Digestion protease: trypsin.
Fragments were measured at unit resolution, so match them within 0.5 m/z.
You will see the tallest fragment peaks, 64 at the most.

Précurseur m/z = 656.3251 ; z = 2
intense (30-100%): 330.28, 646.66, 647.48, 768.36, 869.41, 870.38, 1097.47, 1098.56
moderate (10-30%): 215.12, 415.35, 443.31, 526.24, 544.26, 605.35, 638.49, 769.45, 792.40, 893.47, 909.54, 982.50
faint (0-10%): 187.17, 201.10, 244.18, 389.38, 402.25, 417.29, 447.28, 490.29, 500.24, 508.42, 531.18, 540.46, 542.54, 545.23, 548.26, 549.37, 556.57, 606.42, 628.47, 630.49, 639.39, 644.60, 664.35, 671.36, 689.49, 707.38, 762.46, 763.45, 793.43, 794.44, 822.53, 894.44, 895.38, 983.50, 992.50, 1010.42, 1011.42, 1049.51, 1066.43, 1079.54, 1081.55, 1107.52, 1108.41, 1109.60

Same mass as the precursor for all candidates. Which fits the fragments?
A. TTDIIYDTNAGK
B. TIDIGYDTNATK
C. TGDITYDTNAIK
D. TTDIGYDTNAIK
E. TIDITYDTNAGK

The answer is TIDITYDTNAGK, option E. Matched b and y ions stand at 9 for A, 9 for B, 1 for C, 2 for D and 15 for E.

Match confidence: 99%
Fragment matches: 490.29 y5; 605.35 y6; 768.36 y7; 869.41 y8; 982.50 y9; 1097.47 y10; 549.37 y10++; 215.12 b2; 330.28 b3; 443.31 b4; 544.26 b5; 707.38 b6; 822.53 b7; 1108.41 b10; 1079.54 y10-H2O; 526.24 b5-H2O; 689.49 b6-H2O; 415.35 a4; 647.48 parent-H2O++; 545.23 b5 isotope; 606.42 y6 isotope; 769.45 y7 isotope; 870.38 y8 isotope; 983.50 y9 isotope; 1098.56 y10 isotope; 1109.60 b10 isotope